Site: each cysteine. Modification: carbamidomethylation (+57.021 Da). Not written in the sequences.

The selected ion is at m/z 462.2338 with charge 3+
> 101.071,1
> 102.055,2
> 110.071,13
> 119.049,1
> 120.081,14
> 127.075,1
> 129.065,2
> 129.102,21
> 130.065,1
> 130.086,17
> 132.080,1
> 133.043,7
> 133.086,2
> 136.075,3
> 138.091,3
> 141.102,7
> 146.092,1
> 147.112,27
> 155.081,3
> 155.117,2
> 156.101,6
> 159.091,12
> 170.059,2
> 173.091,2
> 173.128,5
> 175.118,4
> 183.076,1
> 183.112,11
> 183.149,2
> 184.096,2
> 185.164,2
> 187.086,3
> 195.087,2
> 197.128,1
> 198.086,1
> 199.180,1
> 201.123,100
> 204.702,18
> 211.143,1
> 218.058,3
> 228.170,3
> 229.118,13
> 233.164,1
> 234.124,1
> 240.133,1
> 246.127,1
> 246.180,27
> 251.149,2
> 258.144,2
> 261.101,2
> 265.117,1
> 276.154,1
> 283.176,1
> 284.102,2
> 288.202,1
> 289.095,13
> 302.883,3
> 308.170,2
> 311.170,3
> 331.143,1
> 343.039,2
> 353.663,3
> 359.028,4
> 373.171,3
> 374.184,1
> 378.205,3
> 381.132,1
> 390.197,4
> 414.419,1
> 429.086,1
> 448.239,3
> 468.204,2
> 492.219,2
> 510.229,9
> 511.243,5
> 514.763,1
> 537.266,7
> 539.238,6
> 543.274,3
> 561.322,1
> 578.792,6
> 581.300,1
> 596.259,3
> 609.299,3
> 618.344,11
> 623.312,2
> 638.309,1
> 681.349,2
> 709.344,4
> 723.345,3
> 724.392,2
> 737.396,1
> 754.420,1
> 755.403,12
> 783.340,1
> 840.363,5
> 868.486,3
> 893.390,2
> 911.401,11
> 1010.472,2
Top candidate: DLAGCIHGLSN[Deamidated]VK
Conf.: very strong
Modified residues: deamidation on N11
Chemical formula: C58H97N17O20S
Mass error: -1.5 ppm
Explained intensity: 58%
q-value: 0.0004
Source protein: Isocitrate dehydrogenase [NADP], mitochondrial (Idh2, P54071)
Position in protein: 414-426
Neutral mass: 1383.680 Da
Ion assignments: 101.071 (int AG-CO); 110.071 (H immonium); 129.065 (int AG); 129.102 (y1-H2O); 130.086 (y1-NH3); 133.043 (C(cam) immonium); 147.112 (y1); 195.087 (int HG); 201.123 (a2); 218.058 (int GC); 228.170 (y2-H2O); 229.118 (b2); 240.133 (int GLS-H2O); 246.180 (y2); 251.149 (int IH); 258.144 (int GLS); 289.095 (int AGC); 308.170 (int IHG); 331.143 (int GCI); 373.171 (int GLSN[Deamidated]); 378.205 (y7²⁺); 448.239 (y4); 468.204 (int GCIH); 514.763 (y9²⁺); 543.274 (y10²⁺); 561.322 (y5); 578.792 (y11²⁺); 618.344 (y6); 737.396 (y7-H2O); 755.403 (y7); 868.486 (y8)

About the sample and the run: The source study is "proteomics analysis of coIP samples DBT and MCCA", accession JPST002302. Taxon: Mus musculus. Proteins were subjected to digestion with trypsin. MS/MS on Q Exactive, fragmentation by HCD.